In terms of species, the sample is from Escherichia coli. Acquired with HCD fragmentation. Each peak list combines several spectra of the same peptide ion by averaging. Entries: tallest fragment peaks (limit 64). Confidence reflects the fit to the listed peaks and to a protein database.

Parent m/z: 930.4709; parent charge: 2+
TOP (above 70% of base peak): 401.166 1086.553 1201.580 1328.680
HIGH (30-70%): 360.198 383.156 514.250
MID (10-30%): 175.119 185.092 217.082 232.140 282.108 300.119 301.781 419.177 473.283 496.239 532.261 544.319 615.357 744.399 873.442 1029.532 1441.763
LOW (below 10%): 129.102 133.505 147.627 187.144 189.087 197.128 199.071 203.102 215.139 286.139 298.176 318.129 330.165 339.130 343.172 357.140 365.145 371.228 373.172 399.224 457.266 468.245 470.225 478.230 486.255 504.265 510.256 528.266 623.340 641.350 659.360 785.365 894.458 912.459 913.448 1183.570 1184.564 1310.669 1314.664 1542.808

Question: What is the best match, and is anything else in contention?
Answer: DTTTII[+14.0157]DGVGEEAAIQGR, 99%

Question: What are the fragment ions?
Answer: 175.119: y1, 185.092: int(TT-H2O), 187.144: int(TI-CO), 189.087: a2, 197.128: int(TI-H2O), 199.071: b2-H2O, 203.102: int(TT), 215.139: int(TI), 217.082: b2, 232.140: y2, 286.139: int(VGE), 300.119: b3-H2O, 318.129: b3, 343.172: y3-NH3, 360.198: y3, 399.224: int(I[+14.0157]DGV), 401.166: b4-H2O, 419.177: b4, 457.266: int(TII[+14.0157]D), 473.283: y4, 504.265: a5, 514.250: b5-H2O, 532.261: b5, 544.319: y5, 615.357: y6, 641.350: b6-H2O, 659.360: b6, 744.399: y7, 873.442: y8, 912.459: b9-H2O, 913.448: b9-H2O isotope, 1029.532: y10, 1086.553: y11, 1183.570: y12-H2O, 1184.564: y12-NH3, 1201.580: y12, 1310.669: y13-H2O, 1328.680: y13, 1441.763: y14, 1542.808: y15